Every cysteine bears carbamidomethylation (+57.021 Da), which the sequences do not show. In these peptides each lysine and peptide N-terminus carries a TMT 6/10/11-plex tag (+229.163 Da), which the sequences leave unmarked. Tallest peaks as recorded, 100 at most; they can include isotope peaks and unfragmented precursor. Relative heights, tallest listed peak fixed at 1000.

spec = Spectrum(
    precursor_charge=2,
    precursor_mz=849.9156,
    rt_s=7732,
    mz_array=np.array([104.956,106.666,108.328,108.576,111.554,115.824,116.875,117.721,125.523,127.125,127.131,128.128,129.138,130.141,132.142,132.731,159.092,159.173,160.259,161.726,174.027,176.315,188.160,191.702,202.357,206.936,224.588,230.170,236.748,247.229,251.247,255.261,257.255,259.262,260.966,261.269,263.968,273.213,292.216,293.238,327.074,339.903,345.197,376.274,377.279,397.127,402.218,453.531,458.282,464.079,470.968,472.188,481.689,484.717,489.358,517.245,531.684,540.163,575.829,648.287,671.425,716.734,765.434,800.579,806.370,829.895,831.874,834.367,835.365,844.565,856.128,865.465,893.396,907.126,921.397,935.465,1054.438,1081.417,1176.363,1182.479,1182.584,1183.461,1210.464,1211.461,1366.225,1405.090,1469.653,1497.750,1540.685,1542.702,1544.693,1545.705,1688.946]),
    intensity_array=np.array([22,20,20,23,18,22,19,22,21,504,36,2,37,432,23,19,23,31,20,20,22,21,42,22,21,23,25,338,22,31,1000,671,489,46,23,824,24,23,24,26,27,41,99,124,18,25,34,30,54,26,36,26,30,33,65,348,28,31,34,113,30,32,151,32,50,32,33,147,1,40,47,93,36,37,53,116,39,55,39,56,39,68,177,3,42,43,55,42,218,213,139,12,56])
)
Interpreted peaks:
  376.274 y1
  489.358 y2
  865.465 y5
  1182.584 y7
  345.197 b1
  402.218 b2
  517.245 b3
  648.287 b4
  834.367 b5
  921.397 b6
  1081.417 b7
  1210.464 b8
  806.370 a5
  893.396 a6
  1182.479 a8
  159.092 immonium W
  230.170 intact tag
  127.125 reporter ion
  127.131 reporter ion
  128.128 reporter ion
  129.138 reporter ion
  130.141 reporter ion
  377.279 y1 isotope
  835.365 b5 isotope
  1211.461 b8 isotope
Leading candidate: DGDMWSCEIK, confident
Molecular formula: C67[13C]8H117N15[15N]2O23S2
Calculated mass: 1697.8159 Da
Precursor mass error: +0.5 ppm
Backbone bonds with an ion: 9 of 9
Taxon: Mytilus galloprovincialis

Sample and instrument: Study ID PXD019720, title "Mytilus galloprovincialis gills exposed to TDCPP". The specimen is from Mytilus galloprovincialis. Sample conditions: run type: fraction series; material: gills; mixed conditions: control, solvent control (acetone) and TDCPP 10 µg/L at 7 and 28 days; extract: high pH reversed-phase peptide fraction; fraction: fraction 3. The sample was digested using trypsin. Analysis was carried out on LTQ Orbitrap Elite.